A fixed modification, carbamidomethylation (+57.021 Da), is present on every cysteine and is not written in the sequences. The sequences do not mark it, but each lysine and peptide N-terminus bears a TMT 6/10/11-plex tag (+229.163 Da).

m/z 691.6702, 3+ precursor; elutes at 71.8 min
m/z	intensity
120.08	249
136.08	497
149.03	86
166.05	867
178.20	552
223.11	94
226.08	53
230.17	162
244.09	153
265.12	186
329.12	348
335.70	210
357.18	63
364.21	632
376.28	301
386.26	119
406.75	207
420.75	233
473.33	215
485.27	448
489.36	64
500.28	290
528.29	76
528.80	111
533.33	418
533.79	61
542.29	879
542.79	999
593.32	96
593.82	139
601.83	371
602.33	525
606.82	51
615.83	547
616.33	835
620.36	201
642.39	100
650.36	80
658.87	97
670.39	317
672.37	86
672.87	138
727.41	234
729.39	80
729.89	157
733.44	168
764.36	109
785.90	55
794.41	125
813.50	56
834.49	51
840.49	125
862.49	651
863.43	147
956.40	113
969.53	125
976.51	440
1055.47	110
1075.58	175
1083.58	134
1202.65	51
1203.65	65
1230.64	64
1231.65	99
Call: GVFHGIENFINEASYM(+15.99)
Reliability: confident
Close rivals: none in contention
Chemical formula: C91[13C]4H138N21[15N]O28S
Cleavages seen: 12 of 15
From protein: Glutamate dehydrogenase 1, mitochondrial (Glud1, P26443)
Organism: Mus musculus
Precursor neutral mass: 2071.989 Da
Termini: one end was not made by the enzyme
Assignments:
120.08	249	imm(F)
136.08	497	imm(Y)
149.03	86	none
166.05	867	y1
178.20	552	none
223.11	94	none
226.08	53	EN-H2O internal
230.17	162	tag ion
244.09	153	EN internal
265.12	186	y2-CH4SO
329.12	348	y2
335.70	210	b4^2+
357.18	63	IEN internal
364.21	632	b5^2+
376.28	301	none
386.26	119	b2
406.75	207	none
420.75	233	b6^2+
473.33	215	none
485.27	448	b7^2+
489.36	64	none
500.28	290	none
528.29	76	none
528.80	111	none
533.33	418	b3
533.79	61	none
542.29	879	b8^2+
542.79	999	b8^2+ iso1
593.32	96	none
593.82	139	none
601.83	371	none
602.33	525	none
606.82	51	b9-H2O^2+
615.83	547	b9^2+
616.33	835	none
620.36	201	none
642.39	100	a4
650.36	80	none
658.87	97	none
670.39	317	b4
672.37	86	b10^2+
672.87	138	b10^2+ iso1
727.41	234	b5
729.39	80	b11^2+
729.89	157	none
733.44	168	none
764.36	109	none
785.90	55	none
794.41	125	none
813.50	56	none
834.49	51	none
840.49	125	b6
862.49	651	none
863.43	147	none
956.40	113	none
969.53	125	b7
976.51	440	none
1055.47	110	none
1075.58	175	none
1083.58	134	b8
1202.65	51	a9
1203.65	65	a9 iso1
1230.64	64	b9
1231.65	99	none

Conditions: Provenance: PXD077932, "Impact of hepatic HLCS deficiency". Sample organism: Mus musculus. The digest was prepared with trypsin. MS/MS on Orbitrap Fusion Lumos, fragmentation by HCD.